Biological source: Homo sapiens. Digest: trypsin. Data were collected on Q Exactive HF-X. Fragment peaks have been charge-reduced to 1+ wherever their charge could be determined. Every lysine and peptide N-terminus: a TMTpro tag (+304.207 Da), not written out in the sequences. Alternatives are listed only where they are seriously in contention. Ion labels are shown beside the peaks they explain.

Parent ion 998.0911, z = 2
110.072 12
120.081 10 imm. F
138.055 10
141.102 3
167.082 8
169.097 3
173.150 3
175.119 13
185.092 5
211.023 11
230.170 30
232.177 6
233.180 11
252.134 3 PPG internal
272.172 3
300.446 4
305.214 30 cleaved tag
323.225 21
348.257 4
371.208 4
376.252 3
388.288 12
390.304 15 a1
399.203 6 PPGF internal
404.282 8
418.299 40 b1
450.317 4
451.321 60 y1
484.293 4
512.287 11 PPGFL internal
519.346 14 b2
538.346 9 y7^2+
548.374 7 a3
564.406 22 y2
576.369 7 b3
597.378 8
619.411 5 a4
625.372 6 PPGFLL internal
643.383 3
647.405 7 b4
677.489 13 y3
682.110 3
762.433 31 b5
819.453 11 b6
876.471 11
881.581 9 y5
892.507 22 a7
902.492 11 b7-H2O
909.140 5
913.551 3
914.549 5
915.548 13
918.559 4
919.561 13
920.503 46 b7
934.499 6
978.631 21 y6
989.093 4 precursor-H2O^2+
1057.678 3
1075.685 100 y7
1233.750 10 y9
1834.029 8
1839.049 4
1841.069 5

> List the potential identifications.
LTGADGTPPGFLLK
Confidence: firm, 99%
Could also be: none close

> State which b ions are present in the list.
b1, b2, b3, b4, b5, b6 and b7.

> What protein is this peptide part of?
Mitochondrial 2-oxoglutarate/malate carrier protein (SLC25A11, Q02978), residues 109 to 122.